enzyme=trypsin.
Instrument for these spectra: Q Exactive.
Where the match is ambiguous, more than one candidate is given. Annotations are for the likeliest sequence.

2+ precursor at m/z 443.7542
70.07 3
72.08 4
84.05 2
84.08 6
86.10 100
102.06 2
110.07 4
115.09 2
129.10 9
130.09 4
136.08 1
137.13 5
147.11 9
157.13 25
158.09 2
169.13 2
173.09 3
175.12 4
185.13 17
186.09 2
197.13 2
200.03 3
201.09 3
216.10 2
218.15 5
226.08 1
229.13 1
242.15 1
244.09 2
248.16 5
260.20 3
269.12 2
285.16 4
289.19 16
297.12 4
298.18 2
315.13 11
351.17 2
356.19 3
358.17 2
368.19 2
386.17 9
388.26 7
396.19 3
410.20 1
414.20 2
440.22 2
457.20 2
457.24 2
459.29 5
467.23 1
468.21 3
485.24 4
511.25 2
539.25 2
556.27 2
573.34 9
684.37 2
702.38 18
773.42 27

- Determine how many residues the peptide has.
  9 residues.

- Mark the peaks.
  y1 +K = 147.11, y2 +A = 218.15, y3 +A = 289.19, y4 +V = 388.26, y5 +A = 459.29, y6 +N = 573.34, y7 +E = 702.38, y8 +A = 773.42, b2 +IA = 185.13, y1-H2O = 129.10, y1-NH3 = 130.09, y7-H2O = 684.37, b4-H2O = 410.20, a2 = 157.13, internal NA-CO = 158.09, internal AE-CO = 173.09, internal NA = 186.09, internal AE = 201.09, internal EN-CO = 216.10, internal EN-H2O = 226.08, internal AVA = 242.15, internal EN = 244.09, internal NAV = 285.16, internal AEN-H2O = 297.12, internal AEN = 315.13, internal NAVA = 356.19, internal AENA = 386.17, internal ENAV = 414.20, imm(V) = 72.08, imm(E-H2O) = 84.05, imm(K-NH3) = 84.08, imm(L/I) = 86.10, imm(E) = 102.06

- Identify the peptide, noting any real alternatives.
  IAENAVAAK (0.99)

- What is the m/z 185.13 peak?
  The signal at m/z 185.13 is annotated b2: the first 2 residues (IA), charge 1+.

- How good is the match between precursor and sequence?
  Calculation gives m/z 443.7533, hence an error of +2.1 ppm.